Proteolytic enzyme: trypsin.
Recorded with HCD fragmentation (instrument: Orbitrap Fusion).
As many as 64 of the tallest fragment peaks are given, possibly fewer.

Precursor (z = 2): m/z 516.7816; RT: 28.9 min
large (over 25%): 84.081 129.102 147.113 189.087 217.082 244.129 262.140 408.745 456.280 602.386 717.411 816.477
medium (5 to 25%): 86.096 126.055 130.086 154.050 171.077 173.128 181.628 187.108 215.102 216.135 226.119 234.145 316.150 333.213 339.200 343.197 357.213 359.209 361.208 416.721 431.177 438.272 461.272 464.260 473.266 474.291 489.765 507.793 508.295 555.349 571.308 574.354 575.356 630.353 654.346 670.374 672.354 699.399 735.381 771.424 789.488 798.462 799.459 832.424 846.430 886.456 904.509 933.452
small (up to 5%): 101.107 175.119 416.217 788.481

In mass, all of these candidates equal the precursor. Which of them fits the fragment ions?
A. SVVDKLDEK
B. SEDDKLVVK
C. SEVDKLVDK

C. Matched fragment ions of the b and y series: 4 for A, 6 for B and 16 for C.

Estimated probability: 99%
Fragment annotation: 84.081: K-NH3 immonium, 86.096: L/I immonium, 101.107: K immonium, 129.102: y1-H2O, 130.086: y1-NH3, 147.113: y1, 187.108: int. VD-CO, 189.087: a2, 215.102: int. VD, 217.082: b2, 244.129: y2-H2O, 262.140: y2, 316.150: b3, 343.197: y3-H2O, 357.213: int. DKL, 359.209: y6(2+), 361.208: y3, 408.745: y7(2+), 431.177: b4, 456.280: y4-H2O, 464.260: y8-H2O(2+), 473.266: y8(2+), 474.291: y4, 602.386: y5, 654.346: b6-H2O, 672.354: b6, 699.399: y6-H2O, 717.411: y6, 771.424: b7, 799.459: y7-NH3, 816.477: y7, 886.456: b8
Probably mixed in: KDTIIGAVSK, charge 2, m/z 516.31; its peaks: 234.145: y2, 333.213: y3, 461.272: y5, 574.354: y6, 788.481: y8